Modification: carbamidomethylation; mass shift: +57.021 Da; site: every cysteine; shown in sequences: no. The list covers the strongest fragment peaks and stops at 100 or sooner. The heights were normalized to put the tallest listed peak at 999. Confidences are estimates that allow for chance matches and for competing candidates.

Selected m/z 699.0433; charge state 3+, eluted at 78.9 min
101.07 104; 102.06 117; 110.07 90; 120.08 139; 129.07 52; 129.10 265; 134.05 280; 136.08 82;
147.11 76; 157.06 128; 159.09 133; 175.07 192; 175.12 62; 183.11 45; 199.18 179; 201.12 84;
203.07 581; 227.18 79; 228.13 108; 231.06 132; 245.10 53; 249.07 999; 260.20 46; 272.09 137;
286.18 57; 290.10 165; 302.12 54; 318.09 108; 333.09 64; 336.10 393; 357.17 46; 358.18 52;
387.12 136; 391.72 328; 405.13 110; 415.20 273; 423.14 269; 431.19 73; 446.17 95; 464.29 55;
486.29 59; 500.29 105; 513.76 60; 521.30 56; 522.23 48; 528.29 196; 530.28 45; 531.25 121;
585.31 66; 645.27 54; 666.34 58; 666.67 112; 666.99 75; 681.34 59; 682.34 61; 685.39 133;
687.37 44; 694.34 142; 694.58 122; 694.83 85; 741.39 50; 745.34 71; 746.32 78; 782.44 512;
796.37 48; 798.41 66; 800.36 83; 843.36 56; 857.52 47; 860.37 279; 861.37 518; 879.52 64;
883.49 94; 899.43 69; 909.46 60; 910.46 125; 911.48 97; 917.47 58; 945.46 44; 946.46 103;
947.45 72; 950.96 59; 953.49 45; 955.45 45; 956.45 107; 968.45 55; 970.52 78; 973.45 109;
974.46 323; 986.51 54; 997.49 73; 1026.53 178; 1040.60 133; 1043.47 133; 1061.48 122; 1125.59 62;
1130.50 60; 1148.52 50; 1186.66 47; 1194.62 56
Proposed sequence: LIETHFGIDVSTPPEQLAK
Chance of being right: 0.99
Modified residues: none
Elemental formula: C95H151N23O30
Precursor mass error: +4.0 ppm
Matched intensity: 22%
Neutral mass: 2094.108 Da
Order not fixed by the main ion series: E3-F6, I8-D9, P14-A18
Annotation: y1 +K = 147.11; y6 = 685.39; y7 +P = 782.44; y7 2+ = 391.72; y8 +T = 883.49; y9 +S = 970.52; b2 +LI = 227.18; b6 = 741.39; b7 +G = 798.41; b9 +ID = 1026.53; b9 2+ = 513.76; b10 +V = 1125.59; y1-H2O = 129.10; y2-NH3 = 201.12; y9-NH3 = 953.49; b11-H2O = 1194.62; a2 = 199.18; imm. Q = 101.07; imm. E = 102.06; imm. H = 110.07; imm. F = 120.08
Apparently also in the isolation window: LGPM(+15.99)IGCDLSSDD [z=2] - y1 = 134.05; y2 = 249.07; y3 = 336.10; b4 = 415.20; y4 = 423.14; b5 = 528.29; b6 = 585.31; b7 = 745.34; b8 = 860.37; b9 = 973.45

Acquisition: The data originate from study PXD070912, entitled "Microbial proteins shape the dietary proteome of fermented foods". Experimental condition: material: tempeh; extract: SDS lysate, S-Trap tryptic peptides. The digest was prepared with trypsin. MS instrument: Orbitrap Exploris 480 | fragmentation: HCD.